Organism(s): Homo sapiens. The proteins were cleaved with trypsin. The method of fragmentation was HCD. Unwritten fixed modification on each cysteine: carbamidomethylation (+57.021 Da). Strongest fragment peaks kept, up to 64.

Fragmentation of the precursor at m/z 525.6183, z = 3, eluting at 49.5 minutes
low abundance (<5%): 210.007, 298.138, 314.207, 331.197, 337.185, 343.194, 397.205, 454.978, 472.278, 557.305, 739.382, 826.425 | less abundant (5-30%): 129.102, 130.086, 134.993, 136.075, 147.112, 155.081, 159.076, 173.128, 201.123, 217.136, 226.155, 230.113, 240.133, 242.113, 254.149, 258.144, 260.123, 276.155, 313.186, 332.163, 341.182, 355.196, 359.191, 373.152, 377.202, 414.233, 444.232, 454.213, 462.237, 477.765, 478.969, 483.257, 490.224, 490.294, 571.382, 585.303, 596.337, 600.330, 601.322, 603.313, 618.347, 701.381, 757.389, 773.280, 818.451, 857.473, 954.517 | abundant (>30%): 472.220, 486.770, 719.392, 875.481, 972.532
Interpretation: TGTVMIPGVTQLTEK [very high, 99%]
Modifications: none
Elemental formula: C68H119N17O23S
Calculated monoisotopic mass: 1573.8385 Da
Intensity explained: 80%
Protein's organism: Homo sapiens
Precursor neutral mass: 1573.833 Da
Order not fixed by the main ion series: T1-G2, M5-I6, Q11-L12
Ion assignments: y1-H2O 129.102, y1-NH3 130.086, y1 147.112, internal-PG 155.081, b2 159.076, internal-TV-CO 173.128, internal-TV 201.123, internal-TQ 230.113, b3-H2O 242.113, internal-PGV 254.149, y2-H2O 258.144, b3 260.123, y2 276.155, a4 331.197, internal-TVM 332.163, b4-H2O 341.182, internal-TQL 343.194, internal-PGVT 355.196, b4 359.191, y3 377.202, b5-H2O 472.220, y4-H2O 472.278, y9-H2O²⁺ 477.765, internal-PGVTQ 483.257, y9²⁺ 486.770, b6-H2O 585.303, internal-PGVTQL 596.337, y5-H2O 600.330, y5-NH3 601.322, b6 603.313, y5 618.347, y6-H2O 701.381, y6 719.392, b8-H2O 739.382, b8 757.389, y7 818.451, y8-H2O 857.473, y8 875.481, y9-H2O 954.517, y9 972.532